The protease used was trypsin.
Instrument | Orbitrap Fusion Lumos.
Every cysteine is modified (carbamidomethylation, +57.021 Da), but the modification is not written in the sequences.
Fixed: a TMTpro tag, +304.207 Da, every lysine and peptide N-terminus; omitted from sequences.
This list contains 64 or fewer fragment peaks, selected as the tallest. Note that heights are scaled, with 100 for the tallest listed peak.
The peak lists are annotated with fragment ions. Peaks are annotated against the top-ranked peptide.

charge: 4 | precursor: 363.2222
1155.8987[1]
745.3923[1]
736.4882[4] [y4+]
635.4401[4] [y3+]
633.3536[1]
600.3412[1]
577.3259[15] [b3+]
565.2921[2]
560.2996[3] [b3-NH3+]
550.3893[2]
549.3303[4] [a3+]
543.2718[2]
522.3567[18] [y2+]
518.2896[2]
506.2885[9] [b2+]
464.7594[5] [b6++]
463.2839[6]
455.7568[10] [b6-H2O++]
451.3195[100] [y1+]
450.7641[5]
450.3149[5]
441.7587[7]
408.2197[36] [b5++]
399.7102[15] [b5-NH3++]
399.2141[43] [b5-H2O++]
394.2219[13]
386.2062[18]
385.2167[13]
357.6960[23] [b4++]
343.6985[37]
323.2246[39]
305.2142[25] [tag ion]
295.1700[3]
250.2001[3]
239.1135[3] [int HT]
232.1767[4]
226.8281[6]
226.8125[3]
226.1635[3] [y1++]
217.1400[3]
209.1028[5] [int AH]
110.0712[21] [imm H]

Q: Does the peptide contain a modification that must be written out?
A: None to report.

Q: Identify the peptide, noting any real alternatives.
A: NSAHTLAK
Match probability: 99%
Alternatives: none found

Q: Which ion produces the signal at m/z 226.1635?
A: Peak m/z 226.1635 -> y1++: the last residue (K), charge 2+.